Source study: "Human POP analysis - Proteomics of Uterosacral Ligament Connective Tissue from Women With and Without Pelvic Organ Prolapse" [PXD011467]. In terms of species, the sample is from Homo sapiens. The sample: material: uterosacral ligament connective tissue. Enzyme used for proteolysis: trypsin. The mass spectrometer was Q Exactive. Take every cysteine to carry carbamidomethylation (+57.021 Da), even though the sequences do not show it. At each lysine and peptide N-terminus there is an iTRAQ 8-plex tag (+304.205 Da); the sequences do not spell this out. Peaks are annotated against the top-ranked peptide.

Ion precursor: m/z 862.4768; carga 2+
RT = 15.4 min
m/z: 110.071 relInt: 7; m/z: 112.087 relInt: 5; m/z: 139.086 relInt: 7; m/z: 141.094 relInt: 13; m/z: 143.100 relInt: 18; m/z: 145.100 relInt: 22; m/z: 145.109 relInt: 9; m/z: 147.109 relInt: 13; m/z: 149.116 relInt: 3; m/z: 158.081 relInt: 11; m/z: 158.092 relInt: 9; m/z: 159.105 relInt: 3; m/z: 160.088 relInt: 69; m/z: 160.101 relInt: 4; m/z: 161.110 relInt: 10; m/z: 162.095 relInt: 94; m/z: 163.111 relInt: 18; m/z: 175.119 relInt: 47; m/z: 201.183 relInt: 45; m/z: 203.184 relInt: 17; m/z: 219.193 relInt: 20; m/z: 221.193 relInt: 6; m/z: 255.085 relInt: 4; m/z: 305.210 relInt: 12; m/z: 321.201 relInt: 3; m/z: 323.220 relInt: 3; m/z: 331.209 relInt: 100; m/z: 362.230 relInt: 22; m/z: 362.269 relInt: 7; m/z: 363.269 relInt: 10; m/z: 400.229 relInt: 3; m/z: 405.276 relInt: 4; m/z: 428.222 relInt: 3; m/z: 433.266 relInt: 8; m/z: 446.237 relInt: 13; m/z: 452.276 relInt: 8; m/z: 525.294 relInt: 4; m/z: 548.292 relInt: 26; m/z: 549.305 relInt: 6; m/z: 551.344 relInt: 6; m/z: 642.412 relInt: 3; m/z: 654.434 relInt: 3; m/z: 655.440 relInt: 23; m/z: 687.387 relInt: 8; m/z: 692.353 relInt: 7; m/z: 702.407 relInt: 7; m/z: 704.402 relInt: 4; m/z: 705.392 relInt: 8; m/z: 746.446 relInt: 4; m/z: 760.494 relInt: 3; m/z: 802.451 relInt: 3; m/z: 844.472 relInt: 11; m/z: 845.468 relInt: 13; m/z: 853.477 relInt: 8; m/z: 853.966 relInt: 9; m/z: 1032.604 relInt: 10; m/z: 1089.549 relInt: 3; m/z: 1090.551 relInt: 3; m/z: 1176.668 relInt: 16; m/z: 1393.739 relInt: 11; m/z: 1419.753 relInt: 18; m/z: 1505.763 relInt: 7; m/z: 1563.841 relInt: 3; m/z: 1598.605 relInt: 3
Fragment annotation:
  175.119 y1
  331.209 y3
  446.237 y4
  1032.604 y7
  1176.668 y9
  362.230 b1
  433.266 b2
  548.292 b3
  692.353 b5
  1393.739 b9
  158.092 y1-NH3
  428.222 y4-H2O
  405.276 a2
  853.477 p-H2O(2+)
  853.966 p-NH3(2+)
  702.407 PGKD internal
  112.087 imm. R-NH3
  305.210 tag ion
Proposed sequence: GADGSPGKDGVR
Assignment confidence: firm
Elemental formula: C58[13C]14H122N22[15N]2O24
Calculated monoisotopic mass: 1722.9474 Da
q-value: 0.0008
Source protein: Collagen alpha-1(I) chain (COL1A1, P02452)
Protein positions: 752-763
Species: Homo sapiens
Neutral mass: 1722.939 Da
Order taken from the database: G4-S5, P6-K8, G10-V11